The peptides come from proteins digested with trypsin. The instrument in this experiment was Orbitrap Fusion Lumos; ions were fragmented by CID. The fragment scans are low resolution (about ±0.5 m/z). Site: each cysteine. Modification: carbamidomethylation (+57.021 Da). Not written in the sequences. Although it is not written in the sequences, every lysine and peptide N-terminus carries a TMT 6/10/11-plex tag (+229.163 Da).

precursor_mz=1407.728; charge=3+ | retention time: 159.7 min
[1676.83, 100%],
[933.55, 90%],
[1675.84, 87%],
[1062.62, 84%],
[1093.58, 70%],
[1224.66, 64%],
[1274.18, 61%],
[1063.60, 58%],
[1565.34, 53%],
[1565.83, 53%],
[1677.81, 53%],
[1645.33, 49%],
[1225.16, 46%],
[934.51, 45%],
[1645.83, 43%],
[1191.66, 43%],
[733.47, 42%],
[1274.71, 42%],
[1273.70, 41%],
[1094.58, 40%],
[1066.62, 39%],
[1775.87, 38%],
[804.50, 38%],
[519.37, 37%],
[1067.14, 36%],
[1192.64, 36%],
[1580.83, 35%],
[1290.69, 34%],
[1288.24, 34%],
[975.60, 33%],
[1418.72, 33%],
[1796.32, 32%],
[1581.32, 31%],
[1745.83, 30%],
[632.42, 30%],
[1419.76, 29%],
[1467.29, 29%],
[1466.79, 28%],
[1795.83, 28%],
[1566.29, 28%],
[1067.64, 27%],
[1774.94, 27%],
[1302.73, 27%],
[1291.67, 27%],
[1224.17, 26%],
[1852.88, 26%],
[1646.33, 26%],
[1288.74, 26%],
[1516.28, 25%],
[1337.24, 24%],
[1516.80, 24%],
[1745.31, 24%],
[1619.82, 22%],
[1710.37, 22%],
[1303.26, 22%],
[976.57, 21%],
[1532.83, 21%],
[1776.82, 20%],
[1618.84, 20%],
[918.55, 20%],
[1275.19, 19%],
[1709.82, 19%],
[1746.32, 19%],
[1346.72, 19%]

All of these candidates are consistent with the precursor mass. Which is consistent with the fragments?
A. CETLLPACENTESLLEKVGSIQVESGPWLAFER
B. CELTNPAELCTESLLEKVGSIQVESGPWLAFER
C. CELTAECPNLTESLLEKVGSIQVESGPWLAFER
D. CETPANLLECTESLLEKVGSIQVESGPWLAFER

Which one? C, CELTAECPNLTESLLEKVGSIQVESGPWLAFER.

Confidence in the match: secure
Ions assigned:
519.37 → b2
632.42 → b3
733.47 → b4
804.50 → b5
918.55 → y7
933.55 → b6
934.51 → b6 isotope
975.60 → y8
976.57 → y8 isotope
1062.62 → y9
1063.60 → y9 isotope
1066.62 → y17++
1093.58 → b7
1094.58 → b7 isotope
1191.66 → y10
1192.64 → y10 isotope
1224.17 → b17++
1273.70 → b18++
1290.69 → y11
1291.67 → y11 isotope
1418.72 → y12
1419.76 → y12 isotope
1516.80 → y25++
1565.34 → y26++
1618.84 → y14
1619.82 → a12
1645.33 → y27++
1675.84 → y15
1676.83 → y15 isotope
1709.82 → y28++
1745.31 → y29++
1774.94 → y16
1795.83 → y30++